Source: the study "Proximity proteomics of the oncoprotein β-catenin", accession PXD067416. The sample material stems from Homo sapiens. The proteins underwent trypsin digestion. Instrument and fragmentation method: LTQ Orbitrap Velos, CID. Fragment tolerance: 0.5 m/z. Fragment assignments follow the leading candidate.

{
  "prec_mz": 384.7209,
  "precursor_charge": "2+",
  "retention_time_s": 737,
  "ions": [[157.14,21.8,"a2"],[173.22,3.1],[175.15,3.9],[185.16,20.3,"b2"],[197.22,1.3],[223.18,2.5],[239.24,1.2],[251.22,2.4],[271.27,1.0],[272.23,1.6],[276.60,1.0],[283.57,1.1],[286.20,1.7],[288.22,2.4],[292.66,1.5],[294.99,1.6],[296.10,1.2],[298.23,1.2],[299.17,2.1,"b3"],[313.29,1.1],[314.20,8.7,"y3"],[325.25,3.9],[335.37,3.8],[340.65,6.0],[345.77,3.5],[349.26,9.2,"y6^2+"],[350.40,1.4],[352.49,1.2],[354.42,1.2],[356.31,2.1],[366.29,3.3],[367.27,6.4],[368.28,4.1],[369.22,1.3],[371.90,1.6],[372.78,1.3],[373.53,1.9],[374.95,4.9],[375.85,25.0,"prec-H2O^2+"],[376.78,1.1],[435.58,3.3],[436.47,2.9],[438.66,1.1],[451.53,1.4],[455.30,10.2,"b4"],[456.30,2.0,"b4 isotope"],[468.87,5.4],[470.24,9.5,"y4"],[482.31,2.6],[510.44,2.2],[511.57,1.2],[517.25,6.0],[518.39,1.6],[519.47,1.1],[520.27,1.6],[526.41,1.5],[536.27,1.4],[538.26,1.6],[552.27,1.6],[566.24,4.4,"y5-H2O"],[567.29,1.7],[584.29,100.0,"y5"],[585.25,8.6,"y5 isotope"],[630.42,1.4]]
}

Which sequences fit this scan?
ALNRPPT (99%)

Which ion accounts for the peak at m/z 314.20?
m/z 314.20 is assigned as y3, that is, the last 3 residues (PPT), charge 1+.

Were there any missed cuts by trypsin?
None were missed.

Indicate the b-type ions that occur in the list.
b2, b3 and b4.